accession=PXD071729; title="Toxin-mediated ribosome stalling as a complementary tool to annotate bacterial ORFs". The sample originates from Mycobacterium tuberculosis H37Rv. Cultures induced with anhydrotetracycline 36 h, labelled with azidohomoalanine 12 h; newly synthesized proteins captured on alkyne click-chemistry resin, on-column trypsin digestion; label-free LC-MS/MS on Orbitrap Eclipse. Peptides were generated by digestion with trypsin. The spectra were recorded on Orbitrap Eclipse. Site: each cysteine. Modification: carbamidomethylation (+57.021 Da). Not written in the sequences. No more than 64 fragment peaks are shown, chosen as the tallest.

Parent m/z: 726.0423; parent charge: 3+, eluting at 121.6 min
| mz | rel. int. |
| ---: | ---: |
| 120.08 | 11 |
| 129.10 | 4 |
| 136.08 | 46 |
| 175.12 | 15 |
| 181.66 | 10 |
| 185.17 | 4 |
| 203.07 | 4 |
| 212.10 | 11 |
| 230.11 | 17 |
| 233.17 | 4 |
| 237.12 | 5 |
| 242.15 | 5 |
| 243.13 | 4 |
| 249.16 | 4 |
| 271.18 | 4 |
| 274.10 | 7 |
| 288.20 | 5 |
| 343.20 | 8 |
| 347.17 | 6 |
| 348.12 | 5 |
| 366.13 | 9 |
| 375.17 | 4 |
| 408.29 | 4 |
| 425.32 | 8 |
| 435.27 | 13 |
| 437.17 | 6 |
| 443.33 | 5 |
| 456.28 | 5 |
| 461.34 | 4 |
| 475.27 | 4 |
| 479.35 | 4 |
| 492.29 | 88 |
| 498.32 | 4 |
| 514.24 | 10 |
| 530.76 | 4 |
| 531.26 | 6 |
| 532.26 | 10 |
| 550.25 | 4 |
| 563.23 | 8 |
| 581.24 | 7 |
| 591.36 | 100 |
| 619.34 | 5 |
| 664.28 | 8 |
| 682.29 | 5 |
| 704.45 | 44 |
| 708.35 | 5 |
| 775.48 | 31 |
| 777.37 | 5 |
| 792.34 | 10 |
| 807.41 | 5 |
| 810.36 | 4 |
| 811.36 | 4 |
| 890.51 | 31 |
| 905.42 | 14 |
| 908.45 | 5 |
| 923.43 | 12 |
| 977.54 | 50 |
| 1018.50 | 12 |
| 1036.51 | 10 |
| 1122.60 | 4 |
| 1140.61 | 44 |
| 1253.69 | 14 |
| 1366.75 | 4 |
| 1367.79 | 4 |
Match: GATYGMTQLLYSDAIVGFLR (confident)
Mods: none | Molecular formula: C99H154N24O29S | Theoretical neutral mass: 2175.1034 Da | Precursor mass error: +0.8 ppm | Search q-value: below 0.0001 | Neutral mass: 2175.105 Da
Labelled peaks:
* 175.12 = y1
* 288.20 = y2
* 435.27 = y3
* 492.29 = y4
* 591.36 = y5
* 704.45 = y6
* 775.48 = y7
* 890.51 = y8
* 977.54 = y9
* 1140.61 = y10
* 1253.69 = y11
* 230.11 = b3
* 581.24 = b6
* 682.29 = b7
* 810.36 = b8
* 923.43 = b9
* 1036.51 = b10
* 271.18 = y2-NH3
* 475.27 = y4-NH3
* 1122.60 = y10-H2O
* 212.10 = b3-H2O
* 375.17 = b4-H2O
* 563.23 = b6-H2O
* 664.28 = b7-H2O
* 792.34 = b8-H2O
* 905.42 = b9-H2O
* 1018.50 = b10-H2O
* 203.07 = internal-SD
* 242.15 = internal-QL
* 274.10 = internal-SDA
* 343.20 = internal-TQL
* 348.12 = internal-YSD-H2O
* 366.13 = internal-YSD
* 437.17 = internal-YSDA
* 456.28 = internal-TQLL
* 120.08 = imm F
* 136.08 = imm Y